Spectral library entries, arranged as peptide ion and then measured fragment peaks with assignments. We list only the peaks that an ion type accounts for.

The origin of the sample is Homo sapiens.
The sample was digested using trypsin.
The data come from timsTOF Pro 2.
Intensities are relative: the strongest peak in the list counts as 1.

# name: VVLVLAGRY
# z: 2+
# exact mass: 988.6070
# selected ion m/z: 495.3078
ProductMz,Abund,label
199.1450,0.02,b2
290.1620,0.02,y5++
312.2270,0.07,b3
321.1530,0.04,y2-NH3
378.1750,0.02,y3-NH3
383.3010,0.03,a4
411.2980,0.02,b4
449.2090,0.02,y4-NH3
466.2430,0.26,y4
562.2960,0.05,y5-NH3
579.3220,0.65,y5
678.3890,0.65,y6
774.4450,0.02,y7-NH3
791.4740,1.00,y7
Confidence: 98%